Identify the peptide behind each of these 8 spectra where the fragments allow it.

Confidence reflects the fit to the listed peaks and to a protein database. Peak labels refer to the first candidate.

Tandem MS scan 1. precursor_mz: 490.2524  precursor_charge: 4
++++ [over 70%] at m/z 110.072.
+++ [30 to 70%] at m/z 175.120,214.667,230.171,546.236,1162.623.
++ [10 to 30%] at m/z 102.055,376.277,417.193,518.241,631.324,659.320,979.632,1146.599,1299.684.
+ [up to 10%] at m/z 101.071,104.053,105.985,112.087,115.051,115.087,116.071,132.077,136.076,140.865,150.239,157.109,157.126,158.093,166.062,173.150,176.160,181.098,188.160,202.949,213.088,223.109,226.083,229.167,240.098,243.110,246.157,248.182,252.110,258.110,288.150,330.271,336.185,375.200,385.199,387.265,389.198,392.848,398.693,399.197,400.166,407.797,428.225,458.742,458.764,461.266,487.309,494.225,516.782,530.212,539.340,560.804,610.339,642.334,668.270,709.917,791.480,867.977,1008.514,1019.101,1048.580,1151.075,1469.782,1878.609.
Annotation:
* 110.07 = imm. H
* 546.24 = b4
* 1162.62 = y7
* 230.17 = intact tag
* 175.12 = y1
* 659.32 = b5
* 1299.68 = y8
* 518.24 = a4
* 102.06 = imm. E
* 631.32 = a5
* 417.19 = b3
* 1048.58 = y6
* 101.07 = imm. Q
* 112.09 = imm. R-NH3
* 791.48 = y4
* 389.20 = a3
* 158.09 = y1-NH3
* 243.11 = internal-NQ
* 400.17 = b3-NH3
* 258.11 = internal-QE
* 157.11 = y1-H2O
* 398.69 = b6^2
* 240.10 = internal-QE-H2O
* 252.11 = internal-HN
* 288.15 = b2
* 104.05 = imm. M
Sequence: RMEELHNQEMQK[TMT6plex]R
Est. probability: 0.99
Chemical formula: C77[13C]4H137N26[15N]O25S2
Matched intensity: 67%
Cleavages seen: 8 of 12
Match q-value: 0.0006
Protein match: Splicing factor, proline- and glutamine-rich (SFPQ, P23246)
Protein's organism: Homo sapiens
Measured neutral mass: 1956.980 Da
Residues the ladder does not order: R1-M2, Q8-E9, M10-K12

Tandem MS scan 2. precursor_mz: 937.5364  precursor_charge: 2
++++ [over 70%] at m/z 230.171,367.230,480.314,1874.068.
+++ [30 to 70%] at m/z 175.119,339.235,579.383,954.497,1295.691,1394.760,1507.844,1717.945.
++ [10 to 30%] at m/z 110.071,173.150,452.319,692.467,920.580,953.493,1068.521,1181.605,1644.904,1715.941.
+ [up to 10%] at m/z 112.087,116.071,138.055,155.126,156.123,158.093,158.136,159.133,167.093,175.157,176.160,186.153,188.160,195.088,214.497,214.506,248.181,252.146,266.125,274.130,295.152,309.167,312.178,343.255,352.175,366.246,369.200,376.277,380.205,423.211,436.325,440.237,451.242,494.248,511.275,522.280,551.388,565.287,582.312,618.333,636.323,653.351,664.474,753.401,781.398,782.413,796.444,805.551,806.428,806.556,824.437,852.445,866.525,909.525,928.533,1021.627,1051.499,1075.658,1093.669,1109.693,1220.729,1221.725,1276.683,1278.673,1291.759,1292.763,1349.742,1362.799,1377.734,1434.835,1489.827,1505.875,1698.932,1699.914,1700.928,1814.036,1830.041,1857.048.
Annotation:
* 367.23 = b1
* 230.17 = intact tag
* 480.31 = b2
* 579.38 = b3
* 954.50 = y10+i
* 175.12 = y1
* 339.24 = a1
* 692.47 = b4
* 1181.61 = y12
* 1068.52 = y11
* 953.49 = y10
* 920.58 = b6
* 452.32 = a2
* 110.07 = imm. H
* 551.39 = a3
* 352.18 = y3-NH3
* 852.45 = y9
* 653.35 = y7
* 582.31 = y6
* 195.09 = internal-GH
* 369.20 = y3
* 1021.63 = b7
* 440.24 = y4
* 423.21 = y4-NH3
* 806.56 = b5+i
* 805.55 = b5
* 295.15 = y2-NH3
* 511.28 = y5
* 158.09 = y1-NH3
* 312.18 = y2
* 1292.76 = b10+i
* 1051.50 = y11-NH3
* 1221.73 = b9+i
* 1291.76 = b10
* 494.25 = y5-NH3
* 1220.73 = b9
* 664.47 = a4
* 167.09 = internal-GH-CO
* 565.29 = y6-NH3
* 636.32 = y7-NH3
* 1362.80 = b11
* 1489.83 = y15-NH3
* 266.13 = internal-AGH
* 1276.68 = y13-H2O
* 112.09 = imm. R-NH3
Sequence: [TMT6plex]-HLVLLDTAQAAAAGHR picked at isotope +1
Est. probability: 0.99
Chemical formula: C79[13C]4H138N25[15N]O23
Matched intensity: 63%
Cleavages seen: 14 of 15
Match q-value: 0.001
Protein match: Lysosomal alpha-mannosidase (MAN2B1, O00754)
Protein's organism: Homo sapiens
Measured neutral mass: 1873.058 Da (M+1 peak)
Residues the ladder does not order: A8-Q9

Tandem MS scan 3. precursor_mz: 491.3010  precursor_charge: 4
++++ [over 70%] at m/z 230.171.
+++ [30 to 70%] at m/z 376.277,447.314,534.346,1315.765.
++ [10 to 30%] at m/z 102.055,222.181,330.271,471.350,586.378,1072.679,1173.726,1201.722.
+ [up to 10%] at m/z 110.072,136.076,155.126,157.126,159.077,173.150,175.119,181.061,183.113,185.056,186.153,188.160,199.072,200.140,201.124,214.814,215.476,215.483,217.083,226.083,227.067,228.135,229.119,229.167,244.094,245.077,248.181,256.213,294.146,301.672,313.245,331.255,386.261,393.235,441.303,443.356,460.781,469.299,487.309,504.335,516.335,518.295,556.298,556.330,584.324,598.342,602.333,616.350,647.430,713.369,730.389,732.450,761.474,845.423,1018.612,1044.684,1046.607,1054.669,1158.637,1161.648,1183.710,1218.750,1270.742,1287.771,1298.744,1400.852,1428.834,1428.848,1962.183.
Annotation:
* 230.17 = intact tag
* 534.35 = y3
* 447.31 = y2
* 376.28 = y1
* 1315.77 = b7
* 1201.72 = b6
* 1072.68 = b5
* 330.27 = a1
* 586.38 = b3
* 471.35 = b2
* 1173.73 = a6
* 102.06 = imm. E
* 487.31 = internal-EK[TMT6plex]
* 1287.77 = a7
* 1044.68 = a5
* 443.36 = a2
* 647.43 = y4
* 245.08 = internal-DE
* 226.08 = internal-EN-H2O
* 602.33 = internal-DEK[TMT6plex]
* 217.08 = internal-DE-CO
* 1400.85 = a8
* 1962.18 = parent
* 469.30 = internal-EK[TMT6plex]-H2O
* 1428.85 = b8
* 183.11 = internal-LS-H2O
* 200.14 = internal-NL-CO
* 616.35 = internal-EK[TMT6plex]E
* 1298.74 = b7-NH3
* 1054.67 = b5-H2O
* 229.12 = internal-LD
* 598.34 = internal-EK[TMT6plex]E-H2O
* 159.08 = internal-SA
* 584.32 = internal-DEK[TMT6plex]-H2O
* 244.09 = internal-EN
* 201.12 = internal-LS
* 516.34 = y3-H2O
* 761.47 = y5
* 228.14 = internal-NL
* 1183.71 = b6-H2O
* 227.07 = internal-DE-H2O
Sequence: K[TMT6plex]LDEK[TMT6plex]ENLSAK[TMT6plex]
Est. probability: 0.95
Chemical formula: C78[13C]12H155N18[15N]3O26
Matched intensity: 83%
Cleavages seen: 8 of 10
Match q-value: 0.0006
Protein match: SUMO-activating enzyme subunit 2 (UBA2, Q9UBT2)
Protein's organism: Homo sapiens
Measured neutral mass: 1961.175 Da
Residues the ladder does not order: K1-L2, E4-K5

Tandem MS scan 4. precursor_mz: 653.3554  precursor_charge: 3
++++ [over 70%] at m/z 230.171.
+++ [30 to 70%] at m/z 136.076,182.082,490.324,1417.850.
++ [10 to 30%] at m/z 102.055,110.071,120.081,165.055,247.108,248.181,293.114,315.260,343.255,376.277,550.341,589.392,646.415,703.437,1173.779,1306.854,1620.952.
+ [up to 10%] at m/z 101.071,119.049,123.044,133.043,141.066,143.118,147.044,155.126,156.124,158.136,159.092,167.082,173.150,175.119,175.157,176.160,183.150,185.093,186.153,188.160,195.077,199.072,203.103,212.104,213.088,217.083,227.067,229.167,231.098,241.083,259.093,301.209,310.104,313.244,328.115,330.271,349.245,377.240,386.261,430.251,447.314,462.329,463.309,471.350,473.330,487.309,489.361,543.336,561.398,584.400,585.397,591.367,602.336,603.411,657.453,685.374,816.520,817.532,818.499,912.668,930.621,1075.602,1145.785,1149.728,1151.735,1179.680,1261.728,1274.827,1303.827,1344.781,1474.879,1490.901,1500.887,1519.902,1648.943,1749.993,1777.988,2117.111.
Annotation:
* 230.17 = intact tag
* 136.08 = imm. Y
* 182.08 = y1
* 1417.85 = b9
* 490.32 = b2
* 343.26 = b1
* 293.11 = y2-H2O
* 703.44 = b5
* 1173.78 = b7
* 120.08 = imm. F
* 102.06 = imm. E
* 315.26 = a1
* 589.39 = b3
* 646.42 = b4
* 1145.79 = a7
* 1500.89 = b10-H2O
* 602.34 = internal-K[TMT6plex]ED
* 462.33 = a2
* 585.40 = internal-GGIK[TMT6plex]
* 561.40 = a3
* 816.52 = b6
Sequence: [TMT6plex]-IFVGGIK[TMT6plex]EDTEEY
Est. probability: 0.99
Chemical formula: C84[13C]8H142N16[15N]2O28
Matched intensity: 53%
Cleavages seen: 9 of 12
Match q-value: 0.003
Protein match: Heterogeneous nuclear ribonucleoprotein A3 (HNRNPA3, P51991)
Protein's organism: Homo sapiens
Measured neutral mass: 1957.044 Da
Specificity: one end was not made by the enzyme
Residues the ladder does not order: E8-D9, T10-E12

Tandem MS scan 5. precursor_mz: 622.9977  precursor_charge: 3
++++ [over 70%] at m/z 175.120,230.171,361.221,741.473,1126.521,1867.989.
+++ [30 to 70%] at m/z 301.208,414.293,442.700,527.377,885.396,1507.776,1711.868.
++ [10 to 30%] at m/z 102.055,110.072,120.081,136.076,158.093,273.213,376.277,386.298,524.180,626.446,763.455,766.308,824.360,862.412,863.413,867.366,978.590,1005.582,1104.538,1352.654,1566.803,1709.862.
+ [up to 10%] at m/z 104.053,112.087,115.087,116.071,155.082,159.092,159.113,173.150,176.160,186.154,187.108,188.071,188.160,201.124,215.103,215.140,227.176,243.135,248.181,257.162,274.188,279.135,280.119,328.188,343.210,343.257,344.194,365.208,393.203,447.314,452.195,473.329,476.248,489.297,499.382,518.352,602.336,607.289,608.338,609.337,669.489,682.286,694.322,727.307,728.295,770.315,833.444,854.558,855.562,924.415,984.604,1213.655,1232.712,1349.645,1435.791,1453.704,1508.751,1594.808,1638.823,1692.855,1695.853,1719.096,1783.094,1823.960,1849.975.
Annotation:
* 175.12 = y1
* 741.47 = b5
* 1126.52 = y10
* 361.22 = y3
* 230.17 = intact tag
* 414.29 = b2
* 527.38 = b3
* 301.21 = b1
* 273.21 = a1
* 626.45 = b4
* 862.41 = y8
* 158.09 = y1-NH3
* 386.30 = a2
* 1005.58 = b7
* 112.09 = imm. R-NH3
* 274.19 = y2
* 159.11 = internal-SV-CO
* 187.11 = internal-SV
* 343.21 = y3-H2O
* 1453.70 = y13
* 476.25 = y4
* 499.38 = a3
* 257.16 = y2-NH3
* 328.19 = internal-LVD
* 155.08 = internal-PG
* 607.29 = y5
* 227.18 = internal-IL
* 344.19 = y3-NH3
* 854.56 = b6
* 104.05 = imm. M
* 215.10 = internal-VD
Sequence: [TMT6plex]-AILVDLEPGTMDSVR with a sodium ion in place of a proton (+21.982 Da); the site is not settled
Est. probability: 0.90
Measured neutral mass: 1865.971 Da

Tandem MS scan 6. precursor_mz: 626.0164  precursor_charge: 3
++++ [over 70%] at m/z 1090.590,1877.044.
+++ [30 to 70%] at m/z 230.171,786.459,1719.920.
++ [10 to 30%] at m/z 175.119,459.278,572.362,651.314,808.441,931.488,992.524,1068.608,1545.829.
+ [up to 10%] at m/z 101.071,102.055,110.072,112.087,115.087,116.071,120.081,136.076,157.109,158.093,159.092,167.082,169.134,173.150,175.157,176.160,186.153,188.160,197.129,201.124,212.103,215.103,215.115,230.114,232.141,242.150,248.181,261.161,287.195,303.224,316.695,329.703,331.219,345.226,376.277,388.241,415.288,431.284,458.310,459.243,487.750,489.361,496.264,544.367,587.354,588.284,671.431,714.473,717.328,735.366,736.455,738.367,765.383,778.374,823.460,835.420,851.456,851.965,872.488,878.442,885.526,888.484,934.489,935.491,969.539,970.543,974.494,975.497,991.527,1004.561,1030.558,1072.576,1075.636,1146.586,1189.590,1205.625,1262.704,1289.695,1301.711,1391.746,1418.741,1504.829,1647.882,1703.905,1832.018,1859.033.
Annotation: none made
Sequence: not identified
Measured neutral mass: 1875.027 Da

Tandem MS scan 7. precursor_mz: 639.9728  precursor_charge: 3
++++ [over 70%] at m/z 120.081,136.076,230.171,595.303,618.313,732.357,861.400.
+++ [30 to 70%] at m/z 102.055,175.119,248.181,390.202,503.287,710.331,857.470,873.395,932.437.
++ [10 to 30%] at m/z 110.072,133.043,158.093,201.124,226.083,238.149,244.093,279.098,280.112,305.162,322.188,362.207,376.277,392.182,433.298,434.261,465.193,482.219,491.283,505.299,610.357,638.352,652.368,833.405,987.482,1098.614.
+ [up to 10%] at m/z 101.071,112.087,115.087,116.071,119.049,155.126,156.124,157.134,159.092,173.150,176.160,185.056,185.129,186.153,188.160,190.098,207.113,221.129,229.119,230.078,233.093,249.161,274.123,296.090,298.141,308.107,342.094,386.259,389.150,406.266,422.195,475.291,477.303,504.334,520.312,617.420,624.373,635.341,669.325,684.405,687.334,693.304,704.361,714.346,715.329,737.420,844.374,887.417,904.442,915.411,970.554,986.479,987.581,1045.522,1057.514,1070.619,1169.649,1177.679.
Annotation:
* 861.40 = b5
* 136.08 = imm. Y
* 618.31 = b3
* 732.36 = b4
* 595.30 = y4
* 120.08 = imm. F
* 230.17 = intact tag
* 873.40 = y6
* 390.20 = b1
* 710.33 = y5
* 102.06 = imm. E
* 932.44 = b6
* 175.12 = y1
* 503.29 = b2
* 833.41 = a5
* 482.22 = y3
* 280.11 = internal-C[Carbamidomethyl]F-CO
* 465.19 = y3-NH3
* 305.16 = y2-NH3
* 279.10 = internal-YD
* 322.19 = y2
* 133.04 = imm. C(cam)
* 158.09 = y1-NH3
* 392.18 = internal-LYD
* 362.21 = a1
* 201.12 = internal-ID-CO
* 244.09 = internal-NE
* 226.08 = internal-NE-H2O
* 308.11 = internal-C[Carbamidomethyl]F
* 157.13 = internal-AL-CO
* 904.44 = a6
* 475.29 = a2
* 986.48 = y7
* 274.12 = internal-IC[Carbamidomethyl]
* 1057.51 = y8
* 704.36 = a4
* 915.41 = b6-NH3
* 389.15 = internal-DIC[Carbamidomethyl]
* 230.08 = internal-DN
* 715.33 = b4-NH3
* 112.09 = imm. R-NH3
* 229.12 = internal-ID
* 1045.52 = b7
* 844.37 = b5-NH3
* 185.13 = internal-AL
* 693.30 = y5-NH3
* 714.35 = b4-H2O
Sequence: [TMT6plex]-C[Carbamidomethyl]IDNEALYDIC[Carbamidomethyl]FR
Est. probability: 0.99
Chemical formula: C80[13C]4H129N20[15N]O26S2
Matched intensity: 73%
Cleavages seen: 12 of 12
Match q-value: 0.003
Measured neutral mass: 1916.897 Da
Specificity: one end was not made by the enzyme
Residues the ladder does not order: none

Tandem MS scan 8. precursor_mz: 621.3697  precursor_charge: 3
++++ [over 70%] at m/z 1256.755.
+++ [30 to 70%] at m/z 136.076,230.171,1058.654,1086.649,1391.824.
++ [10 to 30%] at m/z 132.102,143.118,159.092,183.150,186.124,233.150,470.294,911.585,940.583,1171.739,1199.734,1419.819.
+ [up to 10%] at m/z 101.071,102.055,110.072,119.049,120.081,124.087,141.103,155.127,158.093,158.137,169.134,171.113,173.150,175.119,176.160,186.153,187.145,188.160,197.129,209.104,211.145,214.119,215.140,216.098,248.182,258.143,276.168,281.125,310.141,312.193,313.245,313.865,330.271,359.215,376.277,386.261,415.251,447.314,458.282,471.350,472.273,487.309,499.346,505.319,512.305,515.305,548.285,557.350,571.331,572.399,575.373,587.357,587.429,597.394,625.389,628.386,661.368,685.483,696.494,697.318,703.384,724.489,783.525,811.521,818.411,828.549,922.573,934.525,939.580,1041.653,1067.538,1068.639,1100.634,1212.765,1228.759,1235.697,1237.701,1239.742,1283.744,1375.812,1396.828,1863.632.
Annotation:
* 1256.76 = b7
* 1086.65 = b5
* 1058.65 = a5
* 1391.82 = a8
* 230.17 = intact tag
* 136.08 = imm. Y
* 1199.73 = b6
* 233.15 = y2
* 470.29 = b4^2
* 1171.74 = a6
* 1419.82 = b8
* 183.15 = internal-PI-CO
* 911.59 = a4
* 143.12 = internal-IG-CO
* 132.10 = y1
* 215.14 = y2-H2O
* 811.52 = b3
* 110.07 = imm. H
* 120.08 = imm. F
* 312.19 = internal-PIT
* 211.15 = internal-PI
* 724.49 = b2
* 587.43 = b1
* 171.11 = internal-IG
* 696.49 = a2
* 1228.76 = a7
* 783.53 = a3
* 101.07 = imm. Q
* 939.58 = b4
* 1068.64 = b5-H2O
* 216.10 = internal-SQ
Sequence: [TMT6plex]-K[TMT6plex]HSQFIGYPITL
Est. probability: 0.95
Chemical formula: C83[13C]8H142N18[15N]2O21
Matched intensity: 71%
Cleavages seen: 10 of 11
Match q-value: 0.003
Measured neutral mass: 1861.087 Da
Specificity: one end was not made by the enzyme
Residues the ladder does not order: P9-I10

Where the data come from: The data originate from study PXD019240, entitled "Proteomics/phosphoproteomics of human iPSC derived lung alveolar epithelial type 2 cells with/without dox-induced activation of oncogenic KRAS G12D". Organism of origin: Homo sapiens. Proteins were cut into peptides with trypsin. Analysis was carried out on Q Exactive HF-X. Note that fragments of known charge are reported as if singly charged.